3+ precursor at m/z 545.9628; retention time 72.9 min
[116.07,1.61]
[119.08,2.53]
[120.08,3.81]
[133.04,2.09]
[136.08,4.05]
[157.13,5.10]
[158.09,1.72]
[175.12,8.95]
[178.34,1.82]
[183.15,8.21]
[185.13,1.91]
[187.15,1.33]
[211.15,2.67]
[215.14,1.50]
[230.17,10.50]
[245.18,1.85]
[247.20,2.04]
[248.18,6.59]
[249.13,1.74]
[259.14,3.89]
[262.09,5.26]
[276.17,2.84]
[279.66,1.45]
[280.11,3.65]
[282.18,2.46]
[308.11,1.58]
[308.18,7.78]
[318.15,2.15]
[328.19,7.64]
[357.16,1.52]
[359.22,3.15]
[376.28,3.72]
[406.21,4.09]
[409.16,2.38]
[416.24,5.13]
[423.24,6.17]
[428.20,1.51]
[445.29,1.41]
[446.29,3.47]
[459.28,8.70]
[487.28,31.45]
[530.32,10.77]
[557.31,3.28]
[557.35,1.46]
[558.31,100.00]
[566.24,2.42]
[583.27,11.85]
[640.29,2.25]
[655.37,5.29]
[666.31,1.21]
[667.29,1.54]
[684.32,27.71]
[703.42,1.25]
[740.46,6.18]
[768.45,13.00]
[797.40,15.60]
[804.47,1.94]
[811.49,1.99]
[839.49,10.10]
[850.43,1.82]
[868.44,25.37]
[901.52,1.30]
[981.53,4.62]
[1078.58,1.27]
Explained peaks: y1 175.12 | y2 276.17 | y3 423.24 | y4 583.27 | y5 684.32 | y6 797.40 | y7 868.44 | y8 981.53 | y9 1078.58 | b1 359.22 | b2 416.24 | b3 487.28 | b4 558.31 | b5 655.37 | b6 768.45 | b7 839.49 | y1-17 158.09 | y2-17 259.14 | y3-17 406.21 | y4-17 566.24 | y5-18 666.31 | y5-17 667.29 | y7-18 850.43 | a3 459.28 | a4 530.32 | a6 740.46 | a7 811.49 | int IA-28 157.13 | int PI-28 183.15 | int IA 185.13 | int IT-28 187.15 | int PI 211.15 | int IT 215.14 | int FT 249.13 | int TC[+57.0215] 262.09 | int C[+57.0215]F-28 280.11 | int API 282.18 | int C[+57.0215]F 308.11 | int TC[+57.0215]F 409.16 | Imm-F 120.08 | Imm-C(cam) 133.04 | intact tag 230.17
Assignment: [+229.1629]-EGAAPIAITC[+57.0215]FTR
Assignment confidence: 0.99
Other candidates: none close
Modified residues: a TMT 6/10/11-plex tag on the N-terminus and carbamidomethylation on C10
Formula: C69[13C]4H119N18[15N]O21S
Intensity explained: 86%
Backbone bonds with an ion: 12 of 12
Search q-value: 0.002
Species: Homo sapiens
Observed mass: 1634.867 Da

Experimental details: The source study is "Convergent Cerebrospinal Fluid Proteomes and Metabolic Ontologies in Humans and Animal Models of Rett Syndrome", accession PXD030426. The study covers Homo sapiens and Rattus norvegicus. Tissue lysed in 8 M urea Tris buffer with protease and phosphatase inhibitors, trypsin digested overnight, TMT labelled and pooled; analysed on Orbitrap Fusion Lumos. Proteins were proteolysed with trypsin. Spectra were recorded on Orbitrap Fusion Lumos using HCD fragmentation.